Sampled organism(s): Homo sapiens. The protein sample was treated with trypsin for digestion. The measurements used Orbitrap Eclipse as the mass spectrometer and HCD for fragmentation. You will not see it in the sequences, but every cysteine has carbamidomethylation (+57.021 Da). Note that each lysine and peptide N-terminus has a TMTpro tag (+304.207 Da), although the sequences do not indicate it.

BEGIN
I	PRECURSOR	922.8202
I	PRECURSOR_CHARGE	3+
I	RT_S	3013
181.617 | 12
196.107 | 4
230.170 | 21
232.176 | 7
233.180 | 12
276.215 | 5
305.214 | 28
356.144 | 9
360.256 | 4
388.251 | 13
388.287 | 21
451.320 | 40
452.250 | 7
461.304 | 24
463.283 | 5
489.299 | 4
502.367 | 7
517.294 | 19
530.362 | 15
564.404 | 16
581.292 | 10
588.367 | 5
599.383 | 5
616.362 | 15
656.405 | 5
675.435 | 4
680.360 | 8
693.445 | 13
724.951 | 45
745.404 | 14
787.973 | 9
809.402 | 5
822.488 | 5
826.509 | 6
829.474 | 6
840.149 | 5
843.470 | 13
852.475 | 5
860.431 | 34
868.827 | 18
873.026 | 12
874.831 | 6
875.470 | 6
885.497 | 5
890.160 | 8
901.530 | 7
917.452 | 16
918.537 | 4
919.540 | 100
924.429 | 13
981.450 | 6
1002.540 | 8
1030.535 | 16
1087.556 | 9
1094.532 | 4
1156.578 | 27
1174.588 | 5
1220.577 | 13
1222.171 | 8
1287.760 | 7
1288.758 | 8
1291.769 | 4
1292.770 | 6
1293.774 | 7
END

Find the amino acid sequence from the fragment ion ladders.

Precursor neutral mass is 2765.439 Da (m/z 922.8202, charge state 3+).

Starting from water plus a proton (19.018), the y series reads from the C-terminus:
y1 451.320: +432.302 = K(+304.21)
y2 564.404: +113.084 = L/I
y3 693.445: +129.041 = E
y4 822.488: +129.043 = E
y5 919.540: +97.052 = P
Remainder from the last y ion to MH+: 1846.91 = a gap, not read here

b ladder as read from the N-terminus, with a proton (1.007) as the base:
b1 452.250: +451.243 = M(+15.99) with the terminal +304.21
b2 581.292: +129.042 = E
b3 680.360: +99.068 = V
b4 809.402: +129.042 = E
b5 924.429: +115.027 = D
b6 981.450: +57.021 = G
b7 1094.532: +113.082 = L/I

Between the cleavages of b 1094.532 and y 919.540, by the precursor mass: 753.38 = a gap, not read here

From these steps alone: M[Oxidation]EVEDGL[753.38]PEELK. Any L could be I.

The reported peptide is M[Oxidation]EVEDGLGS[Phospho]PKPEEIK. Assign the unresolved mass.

753.38: GS[Phospho]PK[TMTpro], 753.375 by calculation
Its calculated mass is 2765.438 Da, and the precursor gives 2765.439.

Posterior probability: 0.99
Peaks accounted for: 305.214: tag ion, 356.144: internal-PEE, 451.320: y1, 452.250: b1, 502.367: internal-PK-28, 517.294: b2-64, 530.362: internal-PK, 564.404: y2, 581.292: b2, 616.362: b3-64, 675.435: y3-18, 680.360: b3, 693.445: y3, 724.951: y7^2, 745.404: b4-64, 787.973: y9-98^2, 809.402: b4, 822.488: y4, 860.431: b5-64, 873.026: y11-98^2, 875.470: b11-98^2, 885.497: internal-PKPEE, 890.160: parent-98^3, 901.530: y5-18, 917.452: b6-64, 919.540: y5, 924.429: b5, 981.450: b6, 1030.535: b7-64, 1087.556: b8-64, 1094.532: b7, 1220.577: b9-98